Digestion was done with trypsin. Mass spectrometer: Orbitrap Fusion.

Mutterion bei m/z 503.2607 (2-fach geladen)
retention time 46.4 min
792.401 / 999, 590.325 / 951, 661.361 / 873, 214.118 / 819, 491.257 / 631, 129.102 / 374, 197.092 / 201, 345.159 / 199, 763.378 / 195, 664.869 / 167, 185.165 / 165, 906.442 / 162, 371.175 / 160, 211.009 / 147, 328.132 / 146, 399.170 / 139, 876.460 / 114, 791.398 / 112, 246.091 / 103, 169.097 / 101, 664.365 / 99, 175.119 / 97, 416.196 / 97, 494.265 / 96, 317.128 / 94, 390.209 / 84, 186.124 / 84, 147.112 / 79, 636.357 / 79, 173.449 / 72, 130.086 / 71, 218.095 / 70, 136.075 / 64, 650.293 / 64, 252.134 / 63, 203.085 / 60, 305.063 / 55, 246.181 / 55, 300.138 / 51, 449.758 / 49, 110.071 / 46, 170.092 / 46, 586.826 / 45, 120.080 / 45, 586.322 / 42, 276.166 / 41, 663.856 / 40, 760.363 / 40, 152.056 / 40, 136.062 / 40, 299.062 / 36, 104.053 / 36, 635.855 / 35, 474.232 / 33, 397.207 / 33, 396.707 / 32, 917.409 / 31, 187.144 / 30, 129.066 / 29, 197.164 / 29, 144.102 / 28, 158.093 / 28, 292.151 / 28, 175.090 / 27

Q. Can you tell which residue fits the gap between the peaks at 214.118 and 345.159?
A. For a gap of 131.041, the match is methionine (M), with residue mass 131.040.

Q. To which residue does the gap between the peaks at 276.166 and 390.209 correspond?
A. Spacing 114.043 -> asparagine (N), residue mass 114.043.

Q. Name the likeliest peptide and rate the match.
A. VNMAVTNTR [99%]

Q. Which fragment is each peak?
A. immonium M = 104.053; y1-NH3 = 158.093; int(MA-CO) = 175.090; y1 = 175.119; a2 = 186.124; b2-NH3 = 197.092; int(MA) = 203.085; b2 = 214.118; int(NM-CO) = 218.095; int(NM) = 246.091; y2 = 276.166; int(NMA) = 317.128; b3-NH3 = 328.132; b3 = 345.159; y3 = 390.209; y7++ = 396.707; y7++ M+1 = 397.207; b4-NH3 = 399.170; b4 = 416.196; y4-NH3 = 474.232; y4 = 491.257; y5 = 590.325; y6 = 661.361; y7 = 792.401; y8 = 906.442

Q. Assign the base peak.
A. m/z 792.401 is assigned as y7, that is, the last 7 residues (MAVTNTR), charge 1+.

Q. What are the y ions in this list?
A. y1, y2, y3, y4, y5, y6, y7 and y8.